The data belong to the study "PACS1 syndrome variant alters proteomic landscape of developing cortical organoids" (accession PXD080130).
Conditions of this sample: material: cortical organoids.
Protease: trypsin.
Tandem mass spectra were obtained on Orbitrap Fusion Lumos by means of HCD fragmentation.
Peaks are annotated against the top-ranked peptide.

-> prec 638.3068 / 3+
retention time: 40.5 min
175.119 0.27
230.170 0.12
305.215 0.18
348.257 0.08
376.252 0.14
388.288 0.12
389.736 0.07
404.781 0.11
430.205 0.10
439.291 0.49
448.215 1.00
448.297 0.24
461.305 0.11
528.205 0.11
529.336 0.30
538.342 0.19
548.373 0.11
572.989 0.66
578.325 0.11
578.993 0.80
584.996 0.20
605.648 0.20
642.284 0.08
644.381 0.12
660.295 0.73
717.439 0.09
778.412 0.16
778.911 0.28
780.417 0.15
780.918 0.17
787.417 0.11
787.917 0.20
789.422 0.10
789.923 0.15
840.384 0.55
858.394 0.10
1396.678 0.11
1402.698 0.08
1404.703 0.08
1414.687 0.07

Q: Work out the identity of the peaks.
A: y1 at 175.119, y4 at 448.215, y6 at 660.295, b1 at 376.252, b2 2+ at 404.781, y4-H2O at 430.205, y6-H2O at 642.284, y8-H3PO4 at 840.384, b3-H3PO4 2+ at 439.291, b5-H3PO4 2+ at 578.325, a1 at 348.257, precursor-H3PO4 3+ at 605.648, intact tag at 305.215

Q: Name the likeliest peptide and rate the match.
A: (tmtpro)-AK(tmtpro)S(ph)PT(ph)PDGSER
Certainty: 99%

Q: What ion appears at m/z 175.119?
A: Peak at m/z 175.119, assigned y1: the last residue (R), charge 1+.

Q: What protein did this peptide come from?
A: YTH domain-containing protein 1 (YTHDC1, Q96MU7), residues 144 to 154.

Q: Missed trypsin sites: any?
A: It contains 1, located after K2.